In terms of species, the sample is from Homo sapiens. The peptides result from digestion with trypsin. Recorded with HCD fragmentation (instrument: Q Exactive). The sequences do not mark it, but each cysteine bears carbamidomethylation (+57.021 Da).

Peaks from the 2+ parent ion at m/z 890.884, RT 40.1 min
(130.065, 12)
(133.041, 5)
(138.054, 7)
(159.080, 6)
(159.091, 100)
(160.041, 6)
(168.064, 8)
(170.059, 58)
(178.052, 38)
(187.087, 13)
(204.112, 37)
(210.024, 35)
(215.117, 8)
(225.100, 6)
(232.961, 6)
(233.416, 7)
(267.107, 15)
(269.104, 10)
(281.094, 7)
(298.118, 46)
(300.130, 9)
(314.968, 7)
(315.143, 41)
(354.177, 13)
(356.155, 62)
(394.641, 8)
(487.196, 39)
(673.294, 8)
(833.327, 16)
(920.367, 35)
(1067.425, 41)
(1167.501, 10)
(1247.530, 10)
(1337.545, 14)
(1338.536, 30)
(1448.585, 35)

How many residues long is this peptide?
Length: 15 residues.

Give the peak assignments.
imm(C(cam)) (133.041) | imm(W) (159.091) | int. HE (267.107) | int. MH (269.104) | b(2)-17 (298.118) | b(2) (315.143) | y(3) (356.155) | y(4) (487.196) | y(6) (673.294) | y(7) (833.327) | y(8) (920.367) | y(9) (1067.425) | y(12) (1337.545) | y(13)-18 (1448.585)

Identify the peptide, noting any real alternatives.
WQEGNVFSCSVMHEA
Match probability: 90%
Lower-ranked matches: none in contention